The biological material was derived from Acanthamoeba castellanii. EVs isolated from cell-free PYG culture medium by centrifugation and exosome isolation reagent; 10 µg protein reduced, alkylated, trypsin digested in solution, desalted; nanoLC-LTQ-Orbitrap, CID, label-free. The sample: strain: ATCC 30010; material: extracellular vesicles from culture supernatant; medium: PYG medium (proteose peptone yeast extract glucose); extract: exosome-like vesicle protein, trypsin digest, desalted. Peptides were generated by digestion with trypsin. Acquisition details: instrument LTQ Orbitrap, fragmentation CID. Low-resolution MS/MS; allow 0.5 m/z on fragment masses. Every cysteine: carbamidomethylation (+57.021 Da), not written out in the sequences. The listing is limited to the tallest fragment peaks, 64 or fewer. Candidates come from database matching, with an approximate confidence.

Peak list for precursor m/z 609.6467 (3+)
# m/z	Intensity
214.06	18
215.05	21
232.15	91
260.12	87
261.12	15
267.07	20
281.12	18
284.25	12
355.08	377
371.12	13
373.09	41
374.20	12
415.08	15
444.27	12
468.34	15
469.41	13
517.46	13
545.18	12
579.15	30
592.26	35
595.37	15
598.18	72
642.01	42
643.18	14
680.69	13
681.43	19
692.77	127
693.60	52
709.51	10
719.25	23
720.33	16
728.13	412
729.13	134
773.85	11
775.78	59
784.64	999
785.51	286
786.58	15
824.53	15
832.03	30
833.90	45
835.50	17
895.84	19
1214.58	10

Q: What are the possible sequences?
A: CVIATAGMQADQLALHK (prob. 99%)

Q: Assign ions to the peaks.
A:
232.15 a2
260.12 b2
267.07 y2-NH3
355.08 b3-H2O or y6^2
373.09 b3
374.20 b3 isotope
642.01 y12^2
692.77 y13^2
728.13 y14^2
784.64 y15^2
832.03 b16-H2O^2
833.90 y16^2

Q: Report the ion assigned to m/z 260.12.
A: m/z 260.12 is assigned as b2, that is, the first 2 residues (CV), charge 1+.

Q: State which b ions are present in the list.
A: b2 and b3.